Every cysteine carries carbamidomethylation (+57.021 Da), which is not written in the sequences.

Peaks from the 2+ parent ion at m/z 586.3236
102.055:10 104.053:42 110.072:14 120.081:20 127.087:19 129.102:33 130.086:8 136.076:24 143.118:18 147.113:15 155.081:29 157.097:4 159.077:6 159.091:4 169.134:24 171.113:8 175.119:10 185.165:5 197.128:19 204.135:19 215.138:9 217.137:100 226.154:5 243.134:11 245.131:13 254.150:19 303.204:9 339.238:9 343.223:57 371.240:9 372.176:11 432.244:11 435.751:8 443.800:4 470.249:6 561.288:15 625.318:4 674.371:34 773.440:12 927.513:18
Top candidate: MLGPVIEEVGK
Probability: 0.99
Alternatives: none found
Modifications: none
Molecular formula: C52H90N12O16S
Theoretical neutral mass: 1170.6318 Da
Source protein: Thioredoxin (trxA, A0A0B7GX02)
Location: 35-45
Neutral mass: 1170.633 Da
Order taken from the database: M1-L2
Ion assignments: 102.055 is imm E, 104.053 is imm M, 127.087 is internal GP-CO, 129.102 is y1-H2O, 130.086 is y1-NH3, 143.118 is internal LG-CO, 147.113 is y1, 155.081 is internal GP, 157.097 is internal VG, 169.134 is internal PV-CO, 171.113 is internal LG, 197.128 is internal PV, 204.135 is y2, 215.138 is internal IE-CO, 217.137 is a2, 243.134 is internal IE, 245.131 is b2, 254.150 is internal GPV, 303.204 is y3, 372.176 is internal IEE, 432.244 is y4, 435.751 is y8^2, 561.288 is y5, 674.371 is y6, 773.440 is y7, 927.513 is y9

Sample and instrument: The protein sample was treated with trypsin for digestion. What were the spectra measured on? Q Exactive.